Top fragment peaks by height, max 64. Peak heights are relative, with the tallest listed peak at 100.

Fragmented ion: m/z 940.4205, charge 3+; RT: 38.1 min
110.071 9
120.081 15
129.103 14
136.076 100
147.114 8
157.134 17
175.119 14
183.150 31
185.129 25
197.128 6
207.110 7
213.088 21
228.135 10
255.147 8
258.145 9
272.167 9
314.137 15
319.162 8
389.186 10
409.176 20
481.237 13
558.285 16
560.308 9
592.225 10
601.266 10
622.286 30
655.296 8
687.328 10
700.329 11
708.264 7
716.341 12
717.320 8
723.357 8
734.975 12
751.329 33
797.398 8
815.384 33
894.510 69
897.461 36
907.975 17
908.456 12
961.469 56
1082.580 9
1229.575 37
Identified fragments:
* 147.114 = y1
* 409.176 = y3
* 622.286 = y6
* 751.329 = y7
* 961.469 = y9
* 481.237 = y9++
* 389.186 = b4
* 129.103 = y1-H2O
* 558.285 = y6-CH4SO
* 687.328 = y7-CH4SO
* 700.329 = b7-H2O
* 258.145 = SAV internal
* 314.137 = PDT internal
* 592.225 = PDTYD internal
* 136.076 = imm Y
Assignment: MSAVEVTVPDTYDDDGYPIEGGVM[+15.9949]DK
Match confidence: 0.60
Observed mass: 2818.240 Da

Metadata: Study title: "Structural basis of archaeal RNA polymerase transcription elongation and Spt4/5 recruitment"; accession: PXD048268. The biological material was derived from Pyrococcus furiosus. Sample details: material: His-tag affinity eluate from cell lysate; genotype: His-tagged rpoD (RNA polymerase subunit D); treatment: pulldown bait: His-tagged RNA polymerase; time: 12 hours growth; medium: half-strength SME with yeast extract, peptone, pyruvate; setting: 95 °C, anaerobic. Protease for the digest: trypsin. Instrument for these spectra: Q Exactive HF.